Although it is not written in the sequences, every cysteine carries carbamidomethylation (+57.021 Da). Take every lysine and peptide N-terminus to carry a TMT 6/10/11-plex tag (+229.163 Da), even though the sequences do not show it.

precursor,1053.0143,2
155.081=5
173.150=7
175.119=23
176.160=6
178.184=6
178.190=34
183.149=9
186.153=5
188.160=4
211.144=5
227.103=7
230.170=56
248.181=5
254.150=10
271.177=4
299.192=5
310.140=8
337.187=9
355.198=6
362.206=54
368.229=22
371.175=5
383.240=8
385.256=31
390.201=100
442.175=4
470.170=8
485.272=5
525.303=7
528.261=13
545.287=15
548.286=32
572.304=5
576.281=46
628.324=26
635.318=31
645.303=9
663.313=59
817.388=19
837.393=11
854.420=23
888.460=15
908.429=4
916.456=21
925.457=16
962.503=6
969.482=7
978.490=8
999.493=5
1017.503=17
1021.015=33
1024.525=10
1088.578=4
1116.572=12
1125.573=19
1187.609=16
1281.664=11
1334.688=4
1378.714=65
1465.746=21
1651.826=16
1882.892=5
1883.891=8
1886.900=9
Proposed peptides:
1. CWSPGVTVAPEM[Oxidation]CPIR | 0.99
Elemental formula: C88[13C]4H146N23[15N]O26S3 | Error: +1.6 ppm | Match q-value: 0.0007 | Protein: Fibrillin-1 (FBN1, P35555) | Species: Homo sapiens | Observed mass: 2104.014 Da
Fragment assignments: 155.081 (internal PG) | 175.119 (y1) | 183.149 (internal PI-28) | 211.144 (internal PI) | 227.103 (internal PE) | 230.170 (intact tag) | 254.150 (internal PGV) | 271.177 (y2-17) | 355.198 (internal PGVT) | 362.206 (a1) | 368.229 (y3-17) | 371.175 (internal WSP) | 385.256 (y3) | 390.201 (b1) | 525.303 (internal PGVTVA) | 528.261 (y4-17) | 545.287 (y4) | 548.286 (a2) | 576.281 (b2) | 628.324 (y5-64) | 635.318 (a3) | 645.303 (b3-18) | 663.313 (b3) | 817.388 (b5) | 854.420 (y7-64) | 888.460 (a6) | 916.456 (b6) | 925.457 (y8-64) | 999.493 (b7-18) | 1017.503 (b7) | 1021.015 (precursor-64(2+)) | 1024.525 (y9-64) | 1088.578 (a8) | 1116.572 (b8) | 1125.573 (y10-64) | 1187.609 (b9) | 1281.664 (y12-64) | 1378.714 (y13-64) | 1465.746 (y14-64) | 1651.826 (y15-64)

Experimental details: Sample: Homo sapiens. Digested with trypsin. Spectra from Q Exactive, fragmentation method HCD.